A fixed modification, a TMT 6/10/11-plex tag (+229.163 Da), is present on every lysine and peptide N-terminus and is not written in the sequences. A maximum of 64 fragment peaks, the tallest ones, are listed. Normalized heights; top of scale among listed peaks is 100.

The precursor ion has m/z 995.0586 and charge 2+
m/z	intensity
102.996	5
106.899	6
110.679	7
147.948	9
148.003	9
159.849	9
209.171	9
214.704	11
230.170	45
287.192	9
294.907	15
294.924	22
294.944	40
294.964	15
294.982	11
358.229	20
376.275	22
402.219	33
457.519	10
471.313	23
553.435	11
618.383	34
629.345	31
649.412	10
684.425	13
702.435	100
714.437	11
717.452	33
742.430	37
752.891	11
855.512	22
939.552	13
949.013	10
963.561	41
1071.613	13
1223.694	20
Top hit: GDINLLM[Oxidation]LGDPGTAK
Reliability: 0.99
Lower-ranked matches: none found
PTMs: oxidation on M7
Formula: C81[13C]8H151N19[15N]2O27S
Theoretical neutral mass: 1988.1018 Da
Explained intensity: 44%
Observed mass: 1988.103 Da
Explained peaks: intact tag = 230.170; b1+ = 287.192; y1+ = 376.275; b2+ = 402.219; b4+ = 629.345; y5-H2O+ = 684.425; y5+ = 702.435; a5+ = 714.437; b5+ = 742.430; b6+ = 855.512

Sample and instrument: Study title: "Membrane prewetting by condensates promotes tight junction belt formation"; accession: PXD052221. The sample comes from Canis lupus familiaris. The sample: strain: MDCK-II. Digestion protease: trypsin. Spectra from Orbitrap Fusion Lumos.